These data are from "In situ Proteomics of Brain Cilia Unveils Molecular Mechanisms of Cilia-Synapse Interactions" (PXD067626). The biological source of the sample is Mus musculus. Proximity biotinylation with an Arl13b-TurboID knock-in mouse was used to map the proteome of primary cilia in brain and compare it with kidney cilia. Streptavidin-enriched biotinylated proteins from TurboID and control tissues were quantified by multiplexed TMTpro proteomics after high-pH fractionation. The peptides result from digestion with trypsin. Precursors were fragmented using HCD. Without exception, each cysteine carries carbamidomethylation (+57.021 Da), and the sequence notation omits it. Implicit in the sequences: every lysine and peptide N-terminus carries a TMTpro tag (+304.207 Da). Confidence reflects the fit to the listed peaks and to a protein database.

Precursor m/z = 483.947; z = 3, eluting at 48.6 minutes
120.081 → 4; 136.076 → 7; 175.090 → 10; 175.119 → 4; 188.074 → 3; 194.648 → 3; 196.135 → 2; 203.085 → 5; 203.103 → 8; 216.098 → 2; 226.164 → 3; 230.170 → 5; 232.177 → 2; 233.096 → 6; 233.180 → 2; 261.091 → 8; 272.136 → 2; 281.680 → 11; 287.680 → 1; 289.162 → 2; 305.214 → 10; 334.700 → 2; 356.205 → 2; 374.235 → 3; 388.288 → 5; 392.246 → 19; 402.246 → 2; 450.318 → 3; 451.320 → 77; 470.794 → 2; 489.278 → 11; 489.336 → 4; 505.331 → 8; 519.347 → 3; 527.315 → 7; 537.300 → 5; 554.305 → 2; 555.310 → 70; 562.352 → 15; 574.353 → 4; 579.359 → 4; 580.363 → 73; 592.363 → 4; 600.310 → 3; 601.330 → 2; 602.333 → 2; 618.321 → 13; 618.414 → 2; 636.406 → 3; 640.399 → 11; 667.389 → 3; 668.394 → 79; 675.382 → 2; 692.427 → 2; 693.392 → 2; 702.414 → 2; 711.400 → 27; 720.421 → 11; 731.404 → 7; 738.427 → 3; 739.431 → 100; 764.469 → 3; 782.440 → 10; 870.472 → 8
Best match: LASYMEK
Assignment confidence: leaning, 70%
Lower-ranked matches: none
Peaks accounted for:
ion	m/z
y1	451.320
y1^2+	226.164
y2	580.363
y3	711.400
y3^2+	356.205
b2	489.336
b4	739.431
b5	870.472
y2-H2O	562.352
y2-H2O^2+	281.680
y3-H2O	693.392
int ME-CO	233.096
int ME	261.091
Y immonium	136.076
tag ion	305.214